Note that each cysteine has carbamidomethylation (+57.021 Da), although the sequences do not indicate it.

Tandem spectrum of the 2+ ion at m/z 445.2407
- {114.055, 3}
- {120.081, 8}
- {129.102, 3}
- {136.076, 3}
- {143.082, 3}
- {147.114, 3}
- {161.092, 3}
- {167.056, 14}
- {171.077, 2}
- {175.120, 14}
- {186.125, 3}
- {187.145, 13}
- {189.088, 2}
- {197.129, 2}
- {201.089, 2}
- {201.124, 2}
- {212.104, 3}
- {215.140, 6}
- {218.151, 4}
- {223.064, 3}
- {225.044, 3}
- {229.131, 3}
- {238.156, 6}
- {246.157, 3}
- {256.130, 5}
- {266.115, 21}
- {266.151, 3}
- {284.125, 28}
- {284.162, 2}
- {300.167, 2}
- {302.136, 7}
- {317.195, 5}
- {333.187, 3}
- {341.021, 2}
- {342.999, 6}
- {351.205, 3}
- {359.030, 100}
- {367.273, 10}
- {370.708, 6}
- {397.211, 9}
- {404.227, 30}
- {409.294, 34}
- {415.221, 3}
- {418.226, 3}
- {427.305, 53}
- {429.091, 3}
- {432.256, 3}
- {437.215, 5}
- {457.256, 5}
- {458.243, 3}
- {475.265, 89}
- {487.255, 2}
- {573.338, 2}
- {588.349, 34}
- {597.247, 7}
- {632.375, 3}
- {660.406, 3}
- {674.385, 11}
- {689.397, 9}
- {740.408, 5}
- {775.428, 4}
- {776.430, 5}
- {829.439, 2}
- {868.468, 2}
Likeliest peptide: [Acetyl]-ASTLASAAR
Assignment confidence: 99%
Other candidates: nothing close
Calculated mass: 888.4665 Da; Mass error: +0.4 ppm; Explained intensity: 39%; Backbone bonds with an ion: 8 of 8; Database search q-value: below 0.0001; Protein: Succinate--CoA ligase [ADP/GDP-forming] subunit alpha, mitochondrial (sucl-2, O02642); Protein positions: 2-10; Organism: Caenorhabditis elegans; Order taken from the database: none
Interpreted peaks:
- 114.055: b1
- 175.120: y1
- 201.089: b2
- 229.131: y2-17
- 246.157: y2
- 284.125: b3-18
- 300.167: y3-17
- 302.136: b3
- 317.195: y3
- 397.211: b4-18
- 404.227: y4
- 415.221: b4
- 457.256: y5-18
- 458.243: y5-17
- 475.265: y5
- 588.349: y6
- 689.397: y7
- 776.430: y8

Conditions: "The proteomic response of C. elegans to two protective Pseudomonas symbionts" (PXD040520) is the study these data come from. Taxonomy: Caenorhabditis elegans. Experimental condition: material: whole body; genotype: wild type; treatment: Pseudomonas lurida MYb11; time: 12 h post L4 (young adult); medium: peptone-free medium plates. The digest was prepared with trypsin. The measurements used Orbitrap Fusion Lumos as the mass spectrometer and HCD for fragmentation.